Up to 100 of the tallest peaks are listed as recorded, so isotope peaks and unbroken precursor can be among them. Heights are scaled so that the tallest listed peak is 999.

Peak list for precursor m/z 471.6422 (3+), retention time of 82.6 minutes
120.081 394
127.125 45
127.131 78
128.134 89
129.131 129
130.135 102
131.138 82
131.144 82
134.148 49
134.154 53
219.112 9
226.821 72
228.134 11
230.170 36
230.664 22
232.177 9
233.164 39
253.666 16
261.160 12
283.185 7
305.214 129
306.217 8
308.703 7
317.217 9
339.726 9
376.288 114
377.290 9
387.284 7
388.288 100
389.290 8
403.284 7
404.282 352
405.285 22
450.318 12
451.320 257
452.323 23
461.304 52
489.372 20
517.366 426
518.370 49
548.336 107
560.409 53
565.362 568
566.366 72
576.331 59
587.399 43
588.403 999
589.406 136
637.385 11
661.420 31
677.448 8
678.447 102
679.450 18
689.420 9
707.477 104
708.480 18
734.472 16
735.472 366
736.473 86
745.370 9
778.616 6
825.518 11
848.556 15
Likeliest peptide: (+304.21)-VIAFLNK(+304.21) (prob. 99%)
PTMs: a TMTpro tag on the N-terminus and a TMTpro tag on K7
Calculated mass: 1411.9048 Da
Precursor error: -0.0 ppm
Observed mass: 1411.905 Da
Identified fragments:
  451.320 y1
  565.362 y2
  283.185 y2++
  678.447 y3
  339.726 y3++
  825.518 y4
  404.282 b1
  517.366 b2
  588.403 b3
  735.472 b4
  848.556 b5
  548.336 y2-NH3
  661.420 y3-NH3
  376.288 a1
  489.372 a2
  560.409 a3
  707.477 a4
  219.112 int(AF)
  228.134 int(LN)
  233.164 int(FL-CO)
  261.160 int(FL)
  120.081 imm F
  305.214 tag ion
  127.125 reporter
  127.131 reporter
  128.134 reporter
  129.131 reporter
  130.135 reporter
  131.138 reporter
  131.144 reporter
  134.148 reporter
  134.154 reporter
  306.217 tag ion isotope
  377.290 a1 isotope
  405.285 b1 isotope
  452.323 y1 isotope
  518.370 b2 isotope
  566.366 y2 isotope
  589.406 b3 isotope
  679.450 y3 isotope
  708.480 a4 isotope
  736.473 b4 isotope

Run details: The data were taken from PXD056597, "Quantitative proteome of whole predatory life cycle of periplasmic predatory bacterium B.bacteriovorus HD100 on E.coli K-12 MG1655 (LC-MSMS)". Sample source (organism): Bdellovibrio bacteriovorus HD100. Conditions of this sample: strain: HD100 and K-12 MG1655; material: cell pellet; genotype: wild type; medium: Ca/HEPES buffer. The sample was digested using trypsin. Acquisition was done on Orbitrap Fusion Lumos.